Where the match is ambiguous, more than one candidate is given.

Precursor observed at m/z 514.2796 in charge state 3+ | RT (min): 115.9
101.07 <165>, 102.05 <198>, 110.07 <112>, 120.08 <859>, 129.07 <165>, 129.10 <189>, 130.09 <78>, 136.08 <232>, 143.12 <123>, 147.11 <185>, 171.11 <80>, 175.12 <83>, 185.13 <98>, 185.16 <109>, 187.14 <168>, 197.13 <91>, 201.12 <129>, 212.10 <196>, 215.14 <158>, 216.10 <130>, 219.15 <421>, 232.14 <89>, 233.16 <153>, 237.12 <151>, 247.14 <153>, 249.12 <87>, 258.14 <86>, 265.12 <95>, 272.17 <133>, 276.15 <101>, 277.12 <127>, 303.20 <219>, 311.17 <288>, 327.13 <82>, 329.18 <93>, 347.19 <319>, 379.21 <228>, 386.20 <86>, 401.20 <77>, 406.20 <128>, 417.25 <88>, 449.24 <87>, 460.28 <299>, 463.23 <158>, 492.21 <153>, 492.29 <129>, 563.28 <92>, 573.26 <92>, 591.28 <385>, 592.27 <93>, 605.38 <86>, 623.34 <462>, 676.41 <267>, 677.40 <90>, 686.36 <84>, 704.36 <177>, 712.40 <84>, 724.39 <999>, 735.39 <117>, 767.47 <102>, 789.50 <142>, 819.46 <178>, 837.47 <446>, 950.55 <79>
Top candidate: VFESGAILTYLAEK
Confidence: confident
PTMs: none | Molecular formula: C72H113N15O22 | Explained intensity: 68% | Cleavages seen: 10 of 13 | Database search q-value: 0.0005 | Observed mass: 1539.817 Da
Marked peaks:
ion	m/z
y1 +K	147.11
y2 +E	276.15
y3 +A	347.19
y4 +L	460.28
y5 +Y	623.34
y6 +T	724.39
y7 +L	837.47
y8 +I	950.55
b2 +VF	247.14
b4 +ES	463.23
b6 +GA	591.28
b7 +I	704.36
y1-H2O	129.10
y1-NH3	130.09
y2-H2O	258.14
y3-H2O	329.18
y7-H2O	819.46
b6-H2O	573.26
b7-H2O	686.36
a2	219.15
a6	563.28
GA-CO internal	101.07
GA internal	129.07
AI internal	185.13
LT-CO internal	187.14
LT-H2O internal	197.13
LT internal	215.14
SGA internal	216.10
TY-CO internal	237.12
FE-CO internal	249.12
TY internal	265.12
FE internal	277.12
TYLA internal	449.24
E immonium	102.05
F immonium	120.08
Y immonium	136.08

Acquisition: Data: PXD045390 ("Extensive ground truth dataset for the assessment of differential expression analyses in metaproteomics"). Digested with trypsin. For these measurements the instrument was Orbitrap Exploris 480 and fragmentation was done by HCD.